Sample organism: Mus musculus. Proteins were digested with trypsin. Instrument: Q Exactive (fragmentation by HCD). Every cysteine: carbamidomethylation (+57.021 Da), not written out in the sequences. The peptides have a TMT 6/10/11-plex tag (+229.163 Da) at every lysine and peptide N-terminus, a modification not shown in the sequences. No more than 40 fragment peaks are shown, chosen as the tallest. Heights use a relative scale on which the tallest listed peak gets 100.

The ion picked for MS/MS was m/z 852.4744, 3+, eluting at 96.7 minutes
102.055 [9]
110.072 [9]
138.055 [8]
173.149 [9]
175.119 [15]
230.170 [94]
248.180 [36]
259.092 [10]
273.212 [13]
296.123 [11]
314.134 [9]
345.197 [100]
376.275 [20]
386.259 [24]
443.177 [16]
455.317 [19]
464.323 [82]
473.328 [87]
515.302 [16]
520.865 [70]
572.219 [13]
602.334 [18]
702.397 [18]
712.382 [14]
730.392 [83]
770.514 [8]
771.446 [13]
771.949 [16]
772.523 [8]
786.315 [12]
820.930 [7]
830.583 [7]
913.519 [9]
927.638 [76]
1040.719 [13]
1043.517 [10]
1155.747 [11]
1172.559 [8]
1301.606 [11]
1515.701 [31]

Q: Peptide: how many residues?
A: Length: 17 residues.

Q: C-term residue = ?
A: Lysine (K).

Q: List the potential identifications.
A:
  N(deam)GLSQPSEEEVDIPKPK (prob. 0.99)

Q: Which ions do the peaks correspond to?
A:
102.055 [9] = Imm-E
110.072 [9] = unassigned
138.055 [8] = unassigned
173.149 [9] = unassigned
175.119 [15] = unassigned
230.170 [94] = tag ion
248.180 [36] = unassigned
259.092 [10] = internal-EE
273.212 [13] = unassigned
296.123 [11] = internal-PSE-H2O
314.134 [9] = internal-PSE
345.197 [100] = b1
376.275 [20] = y1
386.259 [24] = unassigned
443.177 [16] = internal-PSEE
455.317 [19] = y2-H2O
464.323 [82] = y4++
473.328 [87] = y2
515.302 [16] = b3
520.865 [70] = y5++
572.219 [13] = internal-PSEEE
602.334 [18] = b4
702.397 [18] = a5
712.382 [14] = b5-H2O
730.392 [83] = b5
770.514 [8] = unassigned
771.446 [13] = unassigned
771.949 [16] = unassigned
772.523 [8] = unassigned
786.315 [12] = unassigned
820.930 [7] = unassigned
830.583 [7] = y3
913.519 [9] = y12++
927.638 [76] = y4
1040.719 [13] = y5
1043.517 [10] = b8
1155.747 [11] = y6
1172.559 [8] = b9
1301.606 [11] = b10
1515.701 [31] = b12

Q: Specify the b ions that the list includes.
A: b1, b3, b4, b5, b8, b9, b10 and b12.

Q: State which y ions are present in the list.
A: y1, y2, y3, y4, y5, y6 and y12.